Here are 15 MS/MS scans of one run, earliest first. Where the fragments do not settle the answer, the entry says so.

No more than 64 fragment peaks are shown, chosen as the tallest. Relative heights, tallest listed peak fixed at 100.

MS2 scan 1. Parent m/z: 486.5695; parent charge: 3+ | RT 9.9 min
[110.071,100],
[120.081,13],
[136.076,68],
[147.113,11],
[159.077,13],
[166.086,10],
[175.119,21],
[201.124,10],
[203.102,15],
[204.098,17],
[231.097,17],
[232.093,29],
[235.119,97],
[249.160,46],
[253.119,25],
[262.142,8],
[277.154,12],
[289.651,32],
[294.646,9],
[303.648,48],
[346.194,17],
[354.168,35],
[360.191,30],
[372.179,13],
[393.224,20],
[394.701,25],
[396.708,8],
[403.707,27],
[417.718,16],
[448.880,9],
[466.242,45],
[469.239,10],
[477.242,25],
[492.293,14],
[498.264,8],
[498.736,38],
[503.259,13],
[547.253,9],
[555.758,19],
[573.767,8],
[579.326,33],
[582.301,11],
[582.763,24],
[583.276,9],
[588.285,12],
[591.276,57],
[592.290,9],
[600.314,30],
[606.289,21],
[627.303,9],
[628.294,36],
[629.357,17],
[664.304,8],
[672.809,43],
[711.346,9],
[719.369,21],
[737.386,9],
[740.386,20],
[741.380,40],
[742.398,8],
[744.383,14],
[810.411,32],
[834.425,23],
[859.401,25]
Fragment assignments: y1 (175.12), y3 (393.22), y4 (492.29), y5 (629.36), y6 (744.38), y7 (859.40), y8++ (498.74), y9++ (555.76), y10++ (591.28), y11++ (672.81), b2 (277.15), y10-NH3++ (582.76), a2 (249.16), imm(H) (110.07), imm(F) (120.08), imm(Y) (136.08)
Proposed sequence: LYANHDDHVAFR
Estimated confidence: near certain
Next best: -
PTMs: none
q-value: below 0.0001

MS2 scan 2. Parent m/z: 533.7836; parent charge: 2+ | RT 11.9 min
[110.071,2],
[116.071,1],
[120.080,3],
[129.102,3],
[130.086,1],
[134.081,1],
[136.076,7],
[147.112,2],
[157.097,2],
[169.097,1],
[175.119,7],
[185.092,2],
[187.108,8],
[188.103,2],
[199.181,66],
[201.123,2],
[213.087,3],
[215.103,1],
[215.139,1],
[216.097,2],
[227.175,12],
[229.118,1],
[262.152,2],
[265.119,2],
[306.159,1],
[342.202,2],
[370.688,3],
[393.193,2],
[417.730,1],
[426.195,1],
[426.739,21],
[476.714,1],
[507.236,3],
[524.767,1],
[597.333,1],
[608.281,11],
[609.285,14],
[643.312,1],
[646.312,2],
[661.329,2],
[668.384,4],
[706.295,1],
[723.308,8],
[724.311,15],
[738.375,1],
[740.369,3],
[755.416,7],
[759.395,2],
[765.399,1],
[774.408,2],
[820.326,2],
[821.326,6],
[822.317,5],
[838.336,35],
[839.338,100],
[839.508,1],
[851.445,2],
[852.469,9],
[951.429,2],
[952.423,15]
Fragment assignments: y1 (175.12), y6 (668.38), y7 (755.42), y8 (852.47), y8++ (426.74), b2 (215.10), y8-H2O++ (417.73), a2 (187.11), imm(H) (110.07)
Proposed sequence: DVPSGSVHLR
Estimated confidence: very likely
Next best: -
PTMs: none
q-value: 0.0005
Looks chimeric with: LIDDTNMSR/2 at m/z 532.75, with b2 (227.18), y2 (262.15), b3 (342.20), y3 (393.19), y4 (507.24), y5 (608.28), y6 (723.31), y7 (838.34)

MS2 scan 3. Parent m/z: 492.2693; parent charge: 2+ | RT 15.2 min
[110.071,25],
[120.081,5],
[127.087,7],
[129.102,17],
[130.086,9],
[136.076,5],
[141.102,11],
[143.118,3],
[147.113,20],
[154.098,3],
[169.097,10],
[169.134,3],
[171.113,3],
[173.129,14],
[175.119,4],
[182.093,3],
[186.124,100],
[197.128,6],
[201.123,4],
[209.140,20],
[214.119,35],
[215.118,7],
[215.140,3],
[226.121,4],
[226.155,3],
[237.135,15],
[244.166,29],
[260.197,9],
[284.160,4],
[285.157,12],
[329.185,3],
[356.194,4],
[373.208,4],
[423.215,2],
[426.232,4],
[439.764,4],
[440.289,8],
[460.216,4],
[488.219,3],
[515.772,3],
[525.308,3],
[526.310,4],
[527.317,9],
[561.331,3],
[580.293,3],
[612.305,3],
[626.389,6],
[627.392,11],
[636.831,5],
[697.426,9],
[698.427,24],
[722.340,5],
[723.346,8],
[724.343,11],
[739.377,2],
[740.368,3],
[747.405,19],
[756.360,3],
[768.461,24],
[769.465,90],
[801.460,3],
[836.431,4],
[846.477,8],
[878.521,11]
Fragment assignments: y1 (147.11), y2 (260.20), y5 (561.33), y6 (747.41), y7 (846.48), b2 (237.14), b3 (423.22), b6 (724.34), y1-H2O (129.10), y1-NH3 (130.09), a2 (209.14), imm(H) (110.07)
Proposed sequence: HVWTAELK
Estimated confidence: near certain
Next best: -
PTMs: none
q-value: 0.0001
Looks chimeric with: NVAAVSPVPK/2 at m/z 491.29, with b2 (214.12), y2 (244.17), b3 (285.16), b4 (356.19), y4 (440.29), y5 (527.32), y6 (626.39), y7 (697.43), y8 (768.46)

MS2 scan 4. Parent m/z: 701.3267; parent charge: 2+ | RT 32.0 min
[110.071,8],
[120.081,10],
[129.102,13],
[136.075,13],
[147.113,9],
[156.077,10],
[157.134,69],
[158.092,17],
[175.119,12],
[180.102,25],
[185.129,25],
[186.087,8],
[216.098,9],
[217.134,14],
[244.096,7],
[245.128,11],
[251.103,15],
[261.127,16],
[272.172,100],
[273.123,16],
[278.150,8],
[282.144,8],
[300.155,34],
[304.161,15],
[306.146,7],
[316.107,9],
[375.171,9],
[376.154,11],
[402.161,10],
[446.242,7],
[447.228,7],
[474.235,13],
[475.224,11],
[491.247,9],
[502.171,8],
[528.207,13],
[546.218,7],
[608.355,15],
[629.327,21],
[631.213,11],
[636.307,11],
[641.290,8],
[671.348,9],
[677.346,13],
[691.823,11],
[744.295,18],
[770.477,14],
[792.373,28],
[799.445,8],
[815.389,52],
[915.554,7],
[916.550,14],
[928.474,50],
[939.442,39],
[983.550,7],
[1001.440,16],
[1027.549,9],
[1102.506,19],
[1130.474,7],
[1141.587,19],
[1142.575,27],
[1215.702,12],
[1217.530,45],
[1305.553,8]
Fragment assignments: y1 (147.11), y4 (491.25), y6 (677.35), y7 (792.37), y8 (939.44), y9 (1102.51), y10 (1217.53), b2 (185.13), b3 (300.16), y1-H2O (129.10), b3-H2O (282.14), a2 (157.13), imm(F) (120.08), imm(Y) (136.08)
Proposed sequence: AIDYFDSVNTEK
Estimated confidence: very likely
Next best: -
PTMs: none
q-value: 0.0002
Looks chimeric with: IM(+15.99)NVIGEPIDER/2 at m/z 701.36, with y1 (175.12), b2 (261.13), y2 (304.16), b3 (375.17), b4 (474.24), y5 (629.33), y7 (815.39), y8 (928.47), y10 (1141.59)

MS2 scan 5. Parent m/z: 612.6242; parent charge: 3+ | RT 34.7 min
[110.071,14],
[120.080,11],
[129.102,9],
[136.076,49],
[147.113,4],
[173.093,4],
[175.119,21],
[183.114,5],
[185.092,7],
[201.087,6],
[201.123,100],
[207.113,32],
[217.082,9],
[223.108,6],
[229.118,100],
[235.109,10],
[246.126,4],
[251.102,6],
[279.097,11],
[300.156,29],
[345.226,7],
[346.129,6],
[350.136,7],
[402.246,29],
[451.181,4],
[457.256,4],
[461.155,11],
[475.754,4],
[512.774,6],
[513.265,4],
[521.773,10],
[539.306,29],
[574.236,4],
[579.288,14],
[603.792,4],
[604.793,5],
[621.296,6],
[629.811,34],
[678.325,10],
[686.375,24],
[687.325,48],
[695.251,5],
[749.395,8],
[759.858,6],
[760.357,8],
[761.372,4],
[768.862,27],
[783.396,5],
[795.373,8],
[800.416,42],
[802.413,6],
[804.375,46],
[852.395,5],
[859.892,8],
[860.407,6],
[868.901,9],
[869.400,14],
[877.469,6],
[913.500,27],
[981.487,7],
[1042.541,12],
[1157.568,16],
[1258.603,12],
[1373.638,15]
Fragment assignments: y1 (175.12), y3 (345.23), y4 (402.25), y5 (539.31), y6 (686.38), y7 (800.42), y8 (913.50), y8++ (457.26), y9 (1042.54), y9++ (521.77), y10 (1157.57), y10++ (579.29), y11++ (629.81), y12 (1373.64), y12++ (687.33), y13++ (768.86), y14++ (804.38), y15++ (868.90), b2 (229.12), b3 (300.16), y7-NH3 (783.40), y9-H2O++ (512.77), y9-NH3++ (513.27), y11-NH3++ (621.30), y12-H2O++ (678.33), y13-H2O++ (759.86), y14-H2O++ (795.37), y15-H2O++ (859.89), a2 (201.12), int(EA-CO) (173.09), int(EA) (201.09), int(AY-CO) (207.11), int(DT) (217.08), int(AY) (235.11), int(YD-CO) (251.10), int(YD) (279.10), int(AYD) (350.14), int(AYDT) (451.18), int(DTDE) (461.16), imm(H) (110.07), imm(F) (120.08), imm(Y) (136.08), y13-H2O++ 13C (760.36), y15++ 13C (869.40)
Proposed sequence: VEAYDTDELNFHGGLR
Estimated confidence: near certain
Next best: -
PTMs: none
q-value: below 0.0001

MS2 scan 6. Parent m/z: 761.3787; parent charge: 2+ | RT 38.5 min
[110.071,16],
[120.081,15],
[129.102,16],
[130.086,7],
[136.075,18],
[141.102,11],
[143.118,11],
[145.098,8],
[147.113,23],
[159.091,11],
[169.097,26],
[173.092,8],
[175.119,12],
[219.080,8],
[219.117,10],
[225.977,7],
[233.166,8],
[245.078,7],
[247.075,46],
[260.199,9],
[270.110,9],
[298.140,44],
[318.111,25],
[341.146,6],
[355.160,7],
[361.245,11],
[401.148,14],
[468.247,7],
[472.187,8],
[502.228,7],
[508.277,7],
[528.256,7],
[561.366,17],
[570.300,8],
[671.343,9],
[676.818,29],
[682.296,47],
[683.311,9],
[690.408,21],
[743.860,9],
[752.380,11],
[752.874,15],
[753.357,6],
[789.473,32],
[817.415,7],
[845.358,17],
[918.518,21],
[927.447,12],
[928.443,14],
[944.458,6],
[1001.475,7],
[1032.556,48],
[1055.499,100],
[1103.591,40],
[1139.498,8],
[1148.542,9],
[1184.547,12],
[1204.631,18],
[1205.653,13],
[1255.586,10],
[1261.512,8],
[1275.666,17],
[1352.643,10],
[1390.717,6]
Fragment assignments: y1 (147.11), y2 (260.20), y3 (361.25), y5 (561.37), y6 (690.41), y7 (789.47), y8 (918.52), y9 (1032.56), y10 (1103.59), y11 (1204.63), y12 (1275.67), y13 (1390.72), b2 (247.08), b3 (318.11), y1-H2O (129.10), y1-NH3 (130.09), y9-NH3++ (508.28), b4-H2O (401.15), b5-H2O (472.19), a2 (219.08), precursor-H2O++ (752.38), precursor-NH3++ (752.87)
Proposed sequence: MDATANEVESLTIK
Estimated confidence: near certain
Next best: -
PTMs: none
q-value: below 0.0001
Looks chimeric with: GIPAEPLYPSYC(+57.02)R/2 at m/z 761.87, with y1 (175.12), b5 (468.25), y5 (682.30), y6 (845.36), y8 (1055.50), y9 (1184.55), y10 (1255.59)

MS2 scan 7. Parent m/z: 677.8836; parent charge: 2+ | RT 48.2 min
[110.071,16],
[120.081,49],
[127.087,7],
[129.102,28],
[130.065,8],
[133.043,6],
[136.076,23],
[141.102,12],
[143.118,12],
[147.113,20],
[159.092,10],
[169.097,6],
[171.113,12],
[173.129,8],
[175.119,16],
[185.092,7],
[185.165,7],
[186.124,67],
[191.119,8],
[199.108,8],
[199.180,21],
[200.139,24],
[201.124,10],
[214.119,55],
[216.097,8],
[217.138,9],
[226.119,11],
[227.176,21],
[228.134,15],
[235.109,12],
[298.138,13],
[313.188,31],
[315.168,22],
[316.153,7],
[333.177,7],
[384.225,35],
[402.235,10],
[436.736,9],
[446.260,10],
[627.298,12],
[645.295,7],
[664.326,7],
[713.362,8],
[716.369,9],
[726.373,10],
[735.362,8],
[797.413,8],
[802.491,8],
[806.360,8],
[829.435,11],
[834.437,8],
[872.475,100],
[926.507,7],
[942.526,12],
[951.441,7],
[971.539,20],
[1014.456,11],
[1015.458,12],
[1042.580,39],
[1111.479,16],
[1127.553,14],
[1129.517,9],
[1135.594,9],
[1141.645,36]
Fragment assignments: y1 (147.11), y4 (446.26), y8 (872.48), y8++ (436.74), y9 (971.54), y10 (1042.58), y11 (1141.65), b2 (214.12), b3 (313.19), b4 (384.23), y1-H2O (129.10), a2 (186.12), int(PDITEA) (627.30)
Proposed sequence: NVVAVPDITEAVK
Estimated confidence: near certain
Next best: -
PTMs: none
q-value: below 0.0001

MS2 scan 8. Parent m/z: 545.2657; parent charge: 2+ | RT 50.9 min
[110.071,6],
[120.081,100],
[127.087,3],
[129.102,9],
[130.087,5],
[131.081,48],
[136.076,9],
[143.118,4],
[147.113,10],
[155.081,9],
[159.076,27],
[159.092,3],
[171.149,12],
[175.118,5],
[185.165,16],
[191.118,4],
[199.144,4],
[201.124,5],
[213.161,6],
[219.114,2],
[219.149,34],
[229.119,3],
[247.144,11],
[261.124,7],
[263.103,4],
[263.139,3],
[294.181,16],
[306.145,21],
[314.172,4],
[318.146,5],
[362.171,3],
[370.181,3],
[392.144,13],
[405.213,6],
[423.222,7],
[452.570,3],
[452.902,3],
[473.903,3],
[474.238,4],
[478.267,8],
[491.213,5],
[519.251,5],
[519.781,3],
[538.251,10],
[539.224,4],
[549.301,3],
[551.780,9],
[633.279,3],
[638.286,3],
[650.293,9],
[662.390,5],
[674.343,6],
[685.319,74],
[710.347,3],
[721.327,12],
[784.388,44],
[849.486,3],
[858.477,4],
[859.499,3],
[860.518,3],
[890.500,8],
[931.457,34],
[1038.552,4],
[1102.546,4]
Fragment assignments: y1 (147.11), y2 (294.18), y3 (423.22), y4 (538.25), y5 (685.32), y6 (784.39), y7 (931.46), b2 (159.08), b3 (306.15), b4 (405.21), y1-H2O (129.10), y1-NH3 (130.09), a2 (131.08), int(AF-CO) (191.12), int(AF) (219.11), int(FV-CO) (219.15), int(FV) (247.14), int(FD) (263.10), int(VFD) (362.17), int(FDE) (392.14), int(VFDE) (491.21), imm(F) (120.08)
Proposed sequence: SAFVFDEFK
Estimated confidence: near certain
Next best: -
PTMs: none
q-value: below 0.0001

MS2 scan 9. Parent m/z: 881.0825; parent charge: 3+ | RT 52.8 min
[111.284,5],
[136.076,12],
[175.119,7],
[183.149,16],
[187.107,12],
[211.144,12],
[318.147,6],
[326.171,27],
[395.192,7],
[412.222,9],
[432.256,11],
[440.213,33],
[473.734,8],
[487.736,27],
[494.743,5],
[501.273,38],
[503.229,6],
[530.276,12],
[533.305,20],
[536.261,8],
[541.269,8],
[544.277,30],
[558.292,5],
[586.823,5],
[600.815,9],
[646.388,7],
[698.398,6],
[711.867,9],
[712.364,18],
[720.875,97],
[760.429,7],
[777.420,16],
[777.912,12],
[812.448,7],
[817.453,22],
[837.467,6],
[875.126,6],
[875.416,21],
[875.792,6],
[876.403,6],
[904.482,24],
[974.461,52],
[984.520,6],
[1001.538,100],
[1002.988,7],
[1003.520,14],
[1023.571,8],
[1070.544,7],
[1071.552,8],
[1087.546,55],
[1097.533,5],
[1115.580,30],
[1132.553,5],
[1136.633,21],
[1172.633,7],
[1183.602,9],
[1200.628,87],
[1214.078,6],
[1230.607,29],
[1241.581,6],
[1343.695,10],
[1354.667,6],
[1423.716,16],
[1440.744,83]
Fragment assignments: y7 (837.47), y9 (1071.55), y17++ (1002.99), y20++ (1132.55), y21++ (1214.08), a2 (187.11), precursor-NH3+++ (875.42), imm(Y) (136.08)
Proposed sequence: DVYASTPNHDDVQQSFYLAETLK
Estimated confidence: toss-up
Next best: TLFFC(+57.02)C(+57.02)C(+57.02)FKSIGSSDRALGC(+57.02)VR - long shot
More than one peptide fits the precursor and some of the fragments.
Looks chimeric with: M(+15.99)GLANKDEVLLPLDNPSGNITGTVR/3 at m/z 880.79, with y1 (175.12), b3 (318.15), y4 (432.26), b5 (503.23), y5 (533.31), y6 (646.39), y7 (760.43), y8 (817.45), y9 (904.48), b9 (974.46), y10 (1001.54), b10 (1087.55), y11 (1115.58), b11 (1200.63), y12 (1230.61), y13 (1343.70), y14 (1440.74)

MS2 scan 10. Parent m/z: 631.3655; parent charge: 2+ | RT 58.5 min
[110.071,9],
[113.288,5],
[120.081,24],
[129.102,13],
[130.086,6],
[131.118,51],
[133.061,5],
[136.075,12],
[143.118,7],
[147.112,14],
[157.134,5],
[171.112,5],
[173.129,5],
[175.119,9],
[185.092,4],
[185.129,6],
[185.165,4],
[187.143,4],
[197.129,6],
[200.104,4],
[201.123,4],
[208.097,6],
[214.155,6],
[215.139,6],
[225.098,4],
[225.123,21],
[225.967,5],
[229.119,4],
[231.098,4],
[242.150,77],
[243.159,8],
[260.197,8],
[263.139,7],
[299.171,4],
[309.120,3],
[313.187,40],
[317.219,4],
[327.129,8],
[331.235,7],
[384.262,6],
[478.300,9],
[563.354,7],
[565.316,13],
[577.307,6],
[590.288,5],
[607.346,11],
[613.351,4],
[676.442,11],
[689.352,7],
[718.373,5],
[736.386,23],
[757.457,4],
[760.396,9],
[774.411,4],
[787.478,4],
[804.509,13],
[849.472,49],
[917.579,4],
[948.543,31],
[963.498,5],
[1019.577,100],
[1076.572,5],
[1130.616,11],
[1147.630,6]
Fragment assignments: y1 (147.11), y2 (260.20), y3 (317.22), y5 (563.35), y6 (676.44), y7 (804.51), y8 (917.58), b2 (231.10), y1-H2O (129.10), y1-NH3 (130.09), y7-NH3 (787.48), b3-H2O (327.13), imm(F) (120.08)
Proposed sequence: ETNLQLFVGLK
Estimated confidence: very likely
Next best: -
PTMs: none
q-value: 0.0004
Looks chimeric with: LQAVLEEFALK/2 at m/z 630.86, with b2 (242.15), b3 (313.19), y3 (331.24), y4 (478.30), y5 (607.35), y6 (736.39), y7 (849.47), y8 (948.54), y9 (1019.58), y10 (1147.63)

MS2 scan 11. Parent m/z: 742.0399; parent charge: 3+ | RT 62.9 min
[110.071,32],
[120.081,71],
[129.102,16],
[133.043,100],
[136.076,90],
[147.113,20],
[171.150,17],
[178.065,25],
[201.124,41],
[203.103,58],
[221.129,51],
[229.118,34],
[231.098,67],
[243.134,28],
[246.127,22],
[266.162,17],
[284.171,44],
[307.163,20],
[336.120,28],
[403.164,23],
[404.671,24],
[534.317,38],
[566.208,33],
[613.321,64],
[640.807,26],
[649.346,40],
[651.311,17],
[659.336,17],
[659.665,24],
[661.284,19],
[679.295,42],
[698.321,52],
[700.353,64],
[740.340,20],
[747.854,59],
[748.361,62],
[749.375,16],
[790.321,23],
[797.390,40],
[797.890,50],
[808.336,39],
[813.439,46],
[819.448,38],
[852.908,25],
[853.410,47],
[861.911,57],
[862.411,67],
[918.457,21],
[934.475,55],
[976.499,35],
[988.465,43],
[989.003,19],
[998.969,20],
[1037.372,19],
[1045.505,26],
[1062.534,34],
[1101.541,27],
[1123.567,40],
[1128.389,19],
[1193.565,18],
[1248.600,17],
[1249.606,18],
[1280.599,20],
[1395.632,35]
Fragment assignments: y5 (613.32), y5++ (307.16), y6 (700.35), y7 (813.44), y8 (976.50), y9 (1123.57), y16+++ (659.34), b8 (988.47), b9 (1101.54), b10 (1248.60), b13-H2O++ (797.39), b13-NH3++ (797.89), a2 (221.13), int(PYHNDL) (740.34), imm(H) (110.07), imm(F) (120.08), imm(Y) (136.08), y16+++ 13C (659.67), b10 13C (1249.61)
Proposed sequence: TFPYHNDLIFYLSPHGFR
Estimated confidence: very likely
Next best: -
PTMs: none
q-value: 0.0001
Looks chimeric with: TEYGDLEC(+57.02)C(+57.02)IEVVDSMQDAVDHIHK/4 at m/z 741.58, with y1 (147.11), b2 (231.10), y2 (284.17), y4 (534.32), b5 (566.21), y5 (649.35), b6 (679.30), b7 (808.34), y7 (819.45), y8 (934.48), y9 (1062.53), y11 (1280.60), y12 (1395.63)

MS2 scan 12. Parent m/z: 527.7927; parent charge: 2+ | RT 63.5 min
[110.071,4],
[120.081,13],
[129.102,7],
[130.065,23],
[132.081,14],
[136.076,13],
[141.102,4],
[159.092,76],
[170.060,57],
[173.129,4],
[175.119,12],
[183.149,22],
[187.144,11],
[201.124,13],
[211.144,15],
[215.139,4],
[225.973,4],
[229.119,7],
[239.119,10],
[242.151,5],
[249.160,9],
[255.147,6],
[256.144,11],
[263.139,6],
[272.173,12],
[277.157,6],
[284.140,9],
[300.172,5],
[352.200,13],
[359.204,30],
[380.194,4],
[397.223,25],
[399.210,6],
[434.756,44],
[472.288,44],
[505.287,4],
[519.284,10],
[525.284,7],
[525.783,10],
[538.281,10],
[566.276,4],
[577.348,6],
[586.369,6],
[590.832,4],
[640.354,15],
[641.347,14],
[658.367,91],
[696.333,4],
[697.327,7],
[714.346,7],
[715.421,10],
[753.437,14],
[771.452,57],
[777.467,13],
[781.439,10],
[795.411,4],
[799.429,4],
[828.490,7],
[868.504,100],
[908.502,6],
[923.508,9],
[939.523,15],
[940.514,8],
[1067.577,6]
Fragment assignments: y1 (175.12), y2 (272.17), y3 (359.20), y4 (472.29), y5 (658.37), y6 (771.45), y7 (868.50), y7++ (434.76), b2 (284.14), b3 (397.22), y2-NH3 (255.15), y5-H2O (640.35), y5-NH3 (641.35), y6-H2O (753.44), a2 (256.14), precursor-NH3++ (519.28), int(LS-CO) (173.13), int(PL-CO) (183.15), int(LS) (201.12), int(PL) (211.14), int(LW) (300.17), imm(W) (159.09)
Proposed sequence: WPLWLSPR
Estimated confidence: very likely
Next best: -
PTMs: none
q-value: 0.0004

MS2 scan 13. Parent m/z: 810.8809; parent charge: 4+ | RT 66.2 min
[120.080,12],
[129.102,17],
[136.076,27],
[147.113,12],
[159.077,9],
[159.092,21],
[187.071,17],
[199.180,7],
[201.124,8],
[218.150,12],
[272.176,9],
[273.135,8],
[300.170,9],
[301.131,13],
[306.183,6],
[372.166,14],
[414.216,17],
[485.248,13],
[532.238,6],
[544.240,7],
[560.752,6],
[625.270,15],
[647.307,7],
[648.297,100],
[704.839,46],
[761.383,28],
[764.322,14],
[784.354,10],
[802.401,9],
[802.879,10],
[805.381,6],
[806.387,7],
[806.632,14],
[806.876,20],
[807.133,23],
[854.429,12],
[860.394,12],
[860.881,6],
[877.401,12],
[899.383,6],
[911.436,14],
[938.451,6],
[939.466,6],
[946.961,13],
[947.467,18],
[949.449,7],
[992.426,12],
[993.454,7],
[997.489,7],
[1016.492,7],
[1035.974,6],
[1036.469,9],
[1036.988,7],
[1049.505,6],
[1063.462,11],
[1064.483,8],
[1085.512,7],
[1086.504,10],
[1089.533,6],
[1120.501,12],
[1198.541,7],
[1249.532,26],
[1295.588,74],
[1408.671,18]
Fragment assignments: y1 (147.11), y2 (218.15), y6 (647.31), y7 (784.35), y8 (899.38), y11 (1198.54), y12 (1295.59), y12++ (648.30), y13 (1408.67), y13++ (704.84), y14++ (761.38), y15++ (854.43), y16++ (911.44), y17++ (946.96), y20++ (1089.53), b2 (187.07), b5 (544.24), b6++ (301.13), b7 (764.32), b8 (877.40), b9 (992.43), b10 (1063.46), b10++ (532.24), b11 (1120.50), b11++ (560.75), b12 (1249.53), b12++ (625.27), b16++ (860.39), y1-H2O (129.10), y2-NH3 (201.12), y17-NH3++ (938.45), a2 (159.08), precursor-H2O++++ (806.39), precursor-NH3++++ (806.63), int(WI-CO) (272.18), int(WI) (300.17), int(ANW) (372.17), int(NWI) (414.22), int(ANWI) (485.25), imm(Y) (136.08), imm(W) (159.09), precursor-NH3++++ 13C (806.88), precursor-NH3++++ 13C2 (807.13), y17++ 13C (947.47)
Proposed sequence: DANKDGYLDAGEVANWILPGEIDHADNEAK
Estimated confidence: near certain
Next best: -
PTMs: none
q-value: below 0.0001

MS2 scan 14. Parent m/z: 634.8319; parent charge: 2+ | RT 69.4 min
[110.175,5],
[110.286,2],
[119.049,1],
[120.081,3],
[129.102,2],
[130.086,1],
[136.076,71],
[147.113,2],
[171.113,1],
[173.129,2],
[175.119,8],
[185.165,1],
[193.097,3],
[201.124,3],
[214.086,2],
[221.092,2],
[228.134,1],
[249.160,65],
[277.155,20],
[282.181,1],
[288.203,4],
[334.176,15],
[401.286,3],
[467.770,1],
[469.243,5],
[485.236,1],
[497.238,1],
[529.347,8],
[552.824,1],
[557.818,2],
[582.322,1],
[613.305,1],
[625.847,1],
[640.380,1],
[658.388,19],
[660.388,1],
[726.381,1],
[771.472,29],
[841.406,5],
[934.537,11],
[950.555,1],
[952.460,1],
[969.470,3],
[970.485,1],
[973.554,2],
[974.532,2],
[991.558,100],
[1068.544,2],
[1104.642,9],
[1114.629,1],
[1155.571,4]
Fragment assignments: y1 (147.11), y5 (613.31), y6 (726.38), y7 (841.41), y8 (969.47), y8++ (485.24), y9 (1068.54), y10 (1155.57), b2 (201.12), y1-H2O (129.10), y1-NH3 (130.09), y2-NH3 (277.16), y8-NH3 (952.46), b3-H2O (282.18), a2 (173.13), imm(F) (120.08)
Proposed sequence: ISVQDITSMFK
Estimated confidence: very likely
Next best: -
PTMs: none
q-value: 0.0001
Looks chimeric with: YLGYLEQLLR/2 at m/z 634.36, with y1 (175.12), y2 (288.20), b3 (334.18), y3 (401.29), b4 (497.24), y4 (529.35), y5 (658.39), y6 (771.47), y7 (934.54), y8 (991.56), y9 (1104.64)

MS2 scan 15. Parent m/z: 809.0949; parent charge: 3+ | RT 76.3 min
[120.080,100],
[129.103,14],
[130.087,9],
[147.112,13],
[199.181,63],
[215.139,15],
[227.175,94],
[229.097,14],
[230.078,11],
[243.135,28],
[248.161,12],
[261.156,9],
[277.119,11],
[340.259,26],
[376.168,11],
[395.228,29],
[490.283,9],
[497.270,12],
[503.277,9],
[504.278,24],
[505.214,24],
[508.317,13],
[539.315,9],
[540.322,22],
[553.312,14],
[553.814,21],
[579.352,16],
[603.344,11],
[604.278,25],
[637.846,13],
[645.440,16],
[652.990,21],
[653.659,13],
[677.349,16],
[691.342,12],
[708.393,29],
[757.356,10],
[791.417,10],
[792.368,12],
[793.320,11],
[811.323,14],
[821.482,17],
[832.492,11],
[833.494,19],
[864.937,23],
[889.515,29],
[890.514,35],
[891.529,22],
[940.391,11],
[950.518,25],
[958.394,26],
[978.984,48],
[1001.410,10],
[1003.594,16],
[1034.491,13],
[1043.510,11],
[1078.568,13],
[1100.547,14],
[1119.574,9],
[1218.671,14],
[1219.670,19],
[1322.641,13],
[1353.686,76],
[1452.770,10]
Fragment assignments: y1 (147.11), y2 (261.16), y4 (503.28), y10 (1119.57), y12 (1353.69), y12++ (677.35), y13 (1452.77), y15++ (864.94), y17++ (978.98), y18++ (1043.51), b2 (227.18), b3 (340.26), y1-H2O (129.10), y1-NH3 (130.09), y4-H2O++ (243.14), y18-H2O++ (1034.49), a2 (199.18), int(FE) (277.12), int(PMF) (376.17), int(EPMF) (505.21), int(PMFEV) (604.28), imm(F) (120.08)
Proposed sequence: LLLEPMFEVPHSDIMAVELNK
Estimated confidence: very likely
Next best: -
PTMs: none
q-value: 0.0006
Looks chimeric with: IPFIHVGNQVVSELGPIVQFTK/3 at m/z 808.12, with y2 (248.16), y3 (395.23), y7 (832.49), y8 (889.52), y11 (1218.67)

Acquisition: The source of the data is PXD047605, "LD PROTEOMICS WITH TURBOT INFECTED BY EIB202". Species: Scophthalmus maximus. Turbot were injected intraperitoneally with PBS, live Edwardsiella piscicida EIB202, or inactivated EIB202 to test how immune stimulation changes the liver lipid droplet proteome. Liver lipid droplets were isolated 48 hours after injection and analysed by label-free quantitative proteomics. The sample: material: liver lipid droplets; time: 48 hours post-injection; treatment: PBS injection (control). Digestion protease: trypsin. Acquisition details: instrument Q Exactive HF, fragmentation HCD.